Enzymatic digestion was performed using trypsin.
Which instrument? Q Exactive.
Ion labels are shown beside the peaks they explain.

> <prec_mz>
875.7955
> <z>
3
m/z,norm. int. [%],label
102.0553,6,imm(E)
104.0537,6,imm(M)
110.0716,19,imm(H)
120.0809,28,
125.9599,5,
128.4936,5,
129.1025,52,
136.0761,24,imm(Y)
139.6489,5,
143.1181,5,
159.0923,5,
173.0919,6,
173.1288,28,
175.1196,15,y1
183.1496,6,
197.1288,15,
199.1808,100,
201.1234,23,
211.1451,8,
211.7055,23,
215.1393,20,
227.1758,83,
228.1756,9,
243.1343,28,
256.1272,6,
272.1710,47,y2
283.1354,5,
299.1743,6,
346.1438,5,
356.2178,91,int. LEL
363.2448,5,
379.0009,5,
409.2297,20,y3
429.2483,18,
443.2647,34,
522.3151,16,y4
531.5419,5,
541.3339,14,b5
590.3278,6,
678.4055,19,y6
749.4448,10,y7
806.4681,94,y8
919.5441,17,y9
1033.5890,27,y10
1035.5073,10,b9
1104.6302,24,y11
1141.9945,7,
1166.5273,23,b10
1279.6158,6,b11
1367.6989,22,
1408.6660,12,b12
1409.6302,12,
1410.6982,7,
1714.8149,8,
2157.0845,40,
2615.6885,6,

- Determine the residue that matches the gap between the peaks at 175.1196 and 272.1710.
  With a residue mass of 97.0528, proline (P) matches the gap of 97.0514.

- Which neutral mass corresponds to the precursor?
  2624.365 Da, found by subtracting 1.00728 from the m/z and multiplying the difference by 3.

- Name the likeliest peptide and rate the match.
  1. KLEGISYDEMLELANLGAGVLHPR, 0.99

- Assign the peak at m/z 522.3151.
  The peak at m/z 522.3151 is y4: the last 4 residues (LHPR), charge 1+.

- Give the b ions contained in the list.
  b5, b9, b10, b11 and b12.